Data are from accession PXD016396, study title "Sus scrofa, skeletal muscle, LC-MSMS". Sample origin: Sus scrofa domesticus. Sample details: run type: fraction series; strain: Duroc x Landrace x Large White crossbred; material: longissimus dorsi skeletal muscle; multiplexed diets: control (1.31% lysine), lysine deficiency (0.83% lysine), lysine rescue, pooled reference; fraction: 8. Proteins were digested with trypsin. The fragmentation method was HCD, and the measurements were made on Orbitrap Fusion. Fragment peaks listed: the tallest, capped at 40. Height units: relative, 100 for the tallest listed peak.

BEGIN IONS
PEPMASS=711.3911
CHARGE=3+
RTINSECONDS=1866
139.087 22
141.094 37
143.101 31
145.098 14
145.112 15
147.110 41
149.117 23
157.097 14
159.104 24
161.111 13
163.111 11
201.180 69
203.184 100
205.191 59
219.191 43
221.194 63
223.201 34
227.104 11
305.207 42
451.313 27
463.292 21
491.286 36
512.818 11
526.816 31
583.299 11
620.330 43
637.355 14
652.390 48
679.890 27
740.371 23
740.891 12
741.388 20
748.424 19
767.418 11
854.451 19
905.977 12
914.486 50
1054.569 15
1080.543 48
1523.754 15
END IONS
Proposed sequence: [+304.2054]-WEK[+304.2054]PESDGGSK[+304.2054]
How sure: very high, 99%
PTMs: an iTRAQ 8-plex tag on the N-terminus, an iTRAQ 8-plex tag on K3 and an iTRAQ 8-plex tag on K11 | Molecular formula: C73[13C]21H150N23[15N]3O29 | Theoretical neutral mass: 2131.1678 Da | Share of listed intensity explained: 28% | Observed mass: 2131.151 Da | Stretches of unproven order: P4-E5, G8-S10
What each peak is: y8 1080.543 | y4 652.390 | b2 620.330 | b1 491.286 | b3++ 526.816 | y1 451.313 | a1 463.292 | b7++ isotope 741.388 | y9-NH3++ 748.424 | y6 854.451 | b7++ 740.891 | y5 767.418